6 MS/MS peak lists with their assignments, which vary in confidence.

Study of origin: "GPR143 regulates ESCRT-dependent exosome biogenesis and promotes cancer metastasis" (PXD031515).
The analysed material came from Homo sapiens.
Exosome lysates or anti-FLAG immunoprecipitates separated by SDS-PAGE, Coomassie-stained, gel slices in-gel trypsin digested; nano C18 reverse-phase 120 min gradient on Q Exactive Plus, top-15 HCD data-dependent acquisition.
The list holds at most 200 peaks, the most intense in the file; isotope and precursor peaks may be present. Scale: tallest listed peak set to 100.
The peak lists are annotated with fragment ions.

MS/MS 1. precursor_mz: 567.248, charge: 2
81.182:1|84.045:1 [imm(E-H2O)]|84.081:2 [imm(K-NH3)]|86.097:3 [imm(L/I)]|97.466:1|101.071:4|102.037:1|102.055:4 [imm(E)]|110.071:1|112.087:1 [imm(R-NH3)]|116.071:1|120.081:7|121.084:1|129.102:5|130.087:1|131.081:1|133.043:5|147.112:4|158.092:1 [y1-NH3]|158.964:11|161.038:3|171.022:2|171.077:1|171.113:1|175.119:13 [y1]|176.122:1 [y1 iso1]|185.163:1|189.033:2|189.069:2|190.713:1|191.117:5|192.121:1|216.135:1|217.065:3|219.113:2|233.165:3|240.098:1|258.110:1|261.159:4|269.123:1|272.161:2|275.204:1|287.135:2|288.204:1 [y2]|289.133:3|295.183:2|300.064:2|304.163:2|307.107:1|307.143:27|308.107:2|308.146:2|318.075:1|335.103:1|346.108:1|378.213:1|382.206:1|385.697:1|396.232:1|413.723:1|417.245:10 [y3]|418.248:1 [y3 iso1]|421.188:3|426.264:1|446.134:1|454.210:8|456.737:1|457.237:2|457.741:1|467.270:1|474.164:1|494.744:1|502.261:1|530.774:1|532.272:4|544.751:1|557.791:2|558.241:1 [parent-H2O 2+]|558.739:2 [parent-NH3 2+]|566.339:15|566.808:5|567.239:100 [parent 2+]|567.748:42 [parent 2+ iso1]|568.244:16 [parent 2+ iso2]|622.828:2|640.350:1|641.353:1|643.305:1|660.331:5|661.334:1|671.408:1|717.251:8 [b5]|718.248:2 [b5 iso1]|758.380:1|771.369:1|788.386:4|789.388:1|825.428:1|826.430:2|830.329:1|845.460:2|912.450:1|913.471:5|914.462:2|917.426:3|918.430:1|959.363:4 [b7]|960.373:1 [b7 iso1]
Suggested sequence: DTKEY[Phospho]EIR
Confidence: 0.90
Alternatives: nothing close

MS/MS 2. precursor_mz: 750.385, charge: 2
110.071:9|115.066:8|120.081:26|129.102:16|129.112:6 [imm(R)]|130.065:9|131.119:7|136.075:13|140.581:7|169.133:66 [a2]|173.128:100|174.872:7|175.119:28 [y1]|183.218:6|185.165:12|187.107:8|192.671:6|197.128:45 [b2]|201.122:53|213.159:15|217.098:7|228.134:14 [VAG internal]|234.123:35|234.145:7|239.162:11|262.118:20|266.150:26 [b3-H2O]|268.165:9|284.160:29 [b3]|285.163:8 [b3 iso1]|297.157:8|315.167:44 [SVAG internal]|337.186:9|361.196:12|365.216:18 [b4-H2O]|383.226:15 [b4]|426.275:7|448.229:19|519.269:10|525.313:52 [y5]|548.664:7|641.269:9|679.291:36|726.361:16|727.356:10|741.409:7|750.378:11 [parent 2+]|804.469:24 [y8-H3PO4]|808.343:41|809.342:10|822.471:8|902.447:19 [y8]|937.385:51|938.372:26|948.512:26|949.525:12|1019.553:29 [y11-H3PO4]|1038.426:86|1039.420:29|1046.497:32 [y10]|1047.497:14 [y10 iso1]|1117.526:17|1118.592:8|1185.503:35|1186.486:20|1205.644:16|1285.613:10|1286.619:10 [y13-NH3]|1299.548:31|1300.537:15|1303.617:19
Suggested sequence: PVSVAGSPLS[Phospho]PGPVR
Confidence: 0.90
Alternatives: PVSVAGS[Phospho]PLSPGPVR - 0.10
The peaks do not settle the modification site.

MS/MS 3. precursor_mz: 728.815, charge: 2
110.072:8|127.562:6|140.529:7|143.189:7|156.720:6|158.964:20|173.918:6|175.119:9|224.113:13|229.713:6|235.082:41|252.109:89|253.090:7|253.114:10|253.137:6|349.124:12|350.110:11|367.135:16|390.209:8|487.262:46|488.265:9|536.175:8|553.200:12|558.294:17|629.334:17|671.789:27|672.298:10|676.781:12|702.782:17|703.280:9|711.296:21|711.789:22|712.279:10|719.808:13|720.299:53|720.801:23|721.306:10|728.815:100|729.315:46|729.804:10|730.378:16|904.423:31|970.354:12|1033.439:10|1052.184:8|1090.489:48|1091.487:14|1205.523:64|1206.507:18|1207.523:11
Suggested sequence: unidentified

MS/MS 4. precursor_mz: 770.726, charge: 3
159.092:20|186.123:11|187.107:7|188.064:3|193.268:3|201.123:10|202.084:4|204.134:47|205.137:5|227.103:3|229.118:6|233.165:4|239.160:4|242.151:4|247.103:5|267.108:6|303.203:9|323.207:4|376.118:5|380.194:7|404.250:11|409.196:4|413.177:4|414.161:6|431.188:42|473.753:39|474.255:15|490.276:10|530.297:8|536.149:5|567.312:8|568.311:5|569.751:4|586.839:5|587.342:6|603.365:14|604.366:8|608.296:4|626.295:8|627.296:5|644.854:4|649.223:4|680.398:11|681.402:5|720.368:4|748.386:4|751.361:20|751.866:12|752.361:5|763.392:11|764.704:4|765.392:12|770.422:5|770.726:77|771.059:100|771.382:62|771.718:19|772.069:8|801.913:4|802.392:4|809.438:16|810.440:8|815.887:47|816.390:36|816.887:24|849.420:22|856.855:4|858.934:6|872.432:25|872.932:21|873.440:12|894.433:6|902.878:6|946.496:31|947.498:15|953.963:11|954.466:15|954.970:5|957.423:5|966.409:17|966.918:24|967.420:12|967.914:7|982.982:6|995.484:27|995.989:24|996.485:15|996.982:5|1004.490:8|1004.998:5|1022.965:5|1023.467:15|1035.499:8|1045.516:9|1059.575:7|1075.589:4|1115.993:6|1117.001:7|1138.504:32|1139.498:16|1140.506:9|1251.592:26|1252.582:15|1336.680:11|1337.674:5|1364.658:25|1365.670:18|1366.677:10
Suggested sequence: unassigned

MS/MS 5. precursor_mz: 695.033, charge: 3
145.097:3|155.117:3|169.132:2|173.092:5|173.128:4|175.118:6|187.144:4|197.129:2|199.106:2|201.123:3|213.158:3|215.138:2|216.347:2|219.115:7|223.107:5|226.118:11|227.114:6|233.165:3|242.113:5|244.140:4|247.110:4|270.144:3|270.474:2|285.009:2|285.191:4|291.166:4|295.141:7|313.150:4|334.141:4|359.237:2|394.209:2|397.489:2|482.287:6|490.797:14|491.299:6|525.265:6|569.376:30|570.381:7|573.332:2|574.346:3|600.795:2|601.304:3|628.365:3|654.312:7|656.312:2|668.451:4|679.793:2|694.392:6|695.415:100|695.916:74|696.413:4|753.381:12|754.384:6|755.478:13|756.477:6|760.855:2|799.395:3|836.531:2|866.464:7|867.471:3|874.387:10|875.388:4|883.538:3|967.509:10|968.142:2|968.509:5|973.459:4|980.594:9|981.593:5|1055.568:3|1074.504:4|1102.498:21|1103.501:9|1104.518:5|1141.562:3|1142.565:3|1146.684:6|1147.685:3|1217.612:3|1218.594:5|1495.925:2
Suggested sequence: no peptide assigned

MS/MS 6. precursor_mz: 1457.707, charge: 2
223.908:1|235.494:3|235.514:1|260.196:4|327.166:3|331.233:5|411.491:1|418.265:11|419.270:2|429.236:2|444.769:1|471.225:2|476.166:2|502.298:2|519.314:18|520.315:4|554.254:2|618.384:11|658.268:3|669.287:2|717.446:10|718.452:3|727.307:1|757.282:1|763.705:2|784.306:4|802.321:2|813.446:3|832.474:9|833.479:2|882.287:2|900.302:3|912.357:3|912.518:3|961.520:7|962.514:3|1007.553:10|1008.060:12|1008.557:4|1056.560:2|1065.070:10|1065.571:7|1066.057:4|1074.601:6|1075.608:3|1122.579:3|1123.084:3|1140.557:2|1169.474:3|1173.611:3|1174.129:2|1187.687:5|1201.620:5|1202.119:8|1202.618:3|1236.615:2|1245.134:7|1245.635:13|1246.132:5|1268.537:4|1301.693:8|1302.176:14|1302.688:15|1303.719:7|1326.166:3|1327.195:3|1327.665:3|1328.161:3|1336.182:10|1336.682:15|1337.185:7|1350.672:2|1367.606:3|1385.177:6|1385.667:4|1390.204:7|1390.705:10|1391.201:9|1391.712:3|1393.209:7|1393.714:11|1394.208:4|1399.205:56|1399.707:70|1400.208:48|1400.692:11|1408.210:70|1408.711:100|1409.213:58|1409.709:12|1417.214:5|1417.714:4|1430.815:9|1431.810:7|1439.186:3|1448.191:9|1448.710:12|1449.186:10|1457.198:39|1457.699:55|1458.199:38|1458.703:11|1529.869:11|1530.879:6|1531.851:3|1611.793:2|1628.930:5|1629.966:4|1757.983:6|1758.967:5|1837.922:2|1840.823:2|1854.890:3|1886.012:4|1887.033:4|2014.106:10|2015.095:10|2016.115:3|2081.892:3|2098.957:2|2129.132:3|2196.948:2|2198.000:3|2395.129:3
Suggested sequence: unidentified